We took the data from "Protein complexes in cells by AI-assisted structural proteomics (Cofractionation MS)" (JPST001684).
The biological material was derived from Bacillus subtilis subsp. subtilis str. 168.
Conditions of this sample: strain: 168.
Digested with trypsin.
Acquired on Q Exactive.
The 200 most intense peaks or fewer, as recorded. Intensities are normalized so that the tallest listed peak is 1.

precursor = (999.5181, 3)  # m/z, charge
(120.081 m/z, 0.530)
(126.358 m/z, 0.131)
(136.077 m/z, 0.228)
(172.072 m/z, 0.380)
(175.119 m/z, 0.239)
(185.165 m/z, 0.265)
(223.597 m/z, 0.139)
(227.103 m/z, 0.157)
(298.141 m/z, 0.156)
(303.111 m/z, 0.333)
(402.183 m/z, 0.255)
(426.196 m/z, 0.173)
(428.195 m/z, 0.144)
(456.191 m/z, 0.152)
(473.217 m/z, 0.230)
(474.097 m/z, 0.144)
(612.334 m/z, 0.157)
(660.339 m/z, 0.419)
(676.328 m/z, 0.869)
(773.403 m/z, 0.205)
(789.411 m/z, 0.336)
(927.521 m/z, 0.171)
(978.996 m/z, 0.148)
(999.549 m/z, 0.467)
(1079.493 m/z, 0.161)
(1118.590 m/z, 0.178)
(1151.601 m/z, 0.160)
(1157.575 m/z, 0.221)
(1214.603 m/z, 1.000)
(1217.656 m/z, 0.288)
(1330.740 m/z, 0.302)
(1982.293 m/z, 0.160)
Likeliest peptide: GNMVAVVTDGTAVLGLGNIGPEAALPVM(ox)EGK
Probability: 0.90
Monoisotopic mass: 2995.5358 Da | Explained intensity: 48% | Organism: Bacillus subtilis | Order taken from the database: G1-N2, V6-I19, P21-A24, P26-K31
Ions assigned:
  172.072 b2
  227.103 PE internal
  298.141 PEA internal
  303.111 b3
  402.183 b4
  456.191 b5-17
  473.217 b5
  612.334 y6-64
  676.328 y6
  789.411 y7
  1157.575 y11
  1214.603 y12